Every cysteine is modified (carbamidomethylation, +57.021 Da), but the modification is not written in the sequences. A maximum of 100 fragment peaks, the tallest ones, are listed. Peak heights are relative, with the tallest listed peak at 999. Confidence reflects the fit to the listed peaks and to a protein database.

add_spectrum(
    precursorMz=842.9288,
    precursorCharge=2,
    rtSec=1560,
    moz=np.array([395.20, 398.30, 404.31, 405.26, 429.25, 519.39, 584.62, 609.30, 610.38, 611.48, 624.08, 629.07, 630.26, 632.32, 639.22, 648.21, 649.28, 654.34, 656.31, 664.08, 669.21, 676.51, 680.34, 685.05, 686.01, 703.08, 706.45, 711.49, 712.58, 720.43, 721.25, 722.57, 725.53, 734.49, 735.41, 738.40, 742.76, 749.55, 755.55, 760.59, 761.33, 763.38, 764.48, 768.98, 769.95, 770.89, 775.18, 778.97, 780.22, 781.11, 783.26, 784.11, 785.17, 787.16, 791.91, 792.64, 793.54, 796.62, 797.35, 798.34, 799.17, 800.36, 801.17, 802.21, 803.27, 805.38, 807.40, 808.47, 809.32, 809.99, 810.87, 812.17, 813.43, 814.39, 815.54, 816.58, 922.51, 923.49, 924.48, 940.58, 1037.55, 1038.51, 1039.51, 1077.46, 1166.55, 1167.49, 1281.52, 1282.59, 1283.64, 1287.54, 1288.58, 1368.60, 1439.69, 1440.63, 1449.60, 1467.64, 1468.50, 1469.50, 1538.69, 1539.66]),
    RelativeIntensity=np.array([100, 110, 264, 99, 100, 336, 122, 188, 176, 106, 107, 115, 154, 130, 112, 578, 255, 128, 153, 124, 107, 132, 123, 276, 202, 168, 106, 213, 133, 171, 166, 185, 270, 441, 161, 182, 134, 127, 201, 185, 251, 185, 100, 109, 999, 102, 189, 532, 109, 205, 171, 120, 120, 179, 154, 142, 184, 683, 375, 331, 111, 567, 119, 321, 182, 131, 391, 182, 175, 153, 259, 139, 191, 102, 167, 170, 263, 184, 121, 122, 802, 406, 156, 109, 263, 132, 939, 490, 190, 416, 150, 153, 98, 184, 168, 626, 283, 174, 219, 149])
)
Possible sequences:
  LKRPNPSEDEDSVAK: near certain, 99%
Chemical formula: C70H117N21O27
Calculated monoisotopic mass: 1683.8428 Da
Error: +0.2 ppm
Intensity explained: 42%
Backbone bonds with an ion: 11 of 14
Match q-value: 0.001
Observed mass: 1683.843 Da
Order not fixed by the main ion series: L1-R3, P4-N5
Peak assignments:
  398.30 b3
  404.31 y4
  405.26 y4 isotope
  519.39 y5 or b9(2+)
  609.30 b5
  630.26 y6-18
  648.21 y6
  649.28 y6 isotope
  706.45 b6
  734.49 b13(2+)
  763.38 y7
  764.48 y7 isotope
  769.95 b14(2+)
  793.54 b7
  922.51 b8
  923.49 b8 isotope
  1037.55 b9
  1038.51 b9 isotope
  1166.55 b10
  1167.49 b10 isotope
  1281.52 b11
  1282.59 b11 isotope
  1287.54 y12
  1288.58 y12 isotope
  1368.60 b12
  1467.64 b13
  1468.50 b13 isotope
  1538.69 b14
  1539.66 b14 isotope

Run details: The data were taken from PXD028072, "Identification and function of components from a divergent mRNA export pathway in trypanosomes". The specimen is from Trypanosoma cruzi Dm28c. Recorded for this sample: strain: Dm28c; treatment: pull-down bait TcSub2. Proteins were subjected to digestion with trypsin. Data were collected on LTQ Orbitrap XL ETD. Fragment tolerance: 0.5 m/z.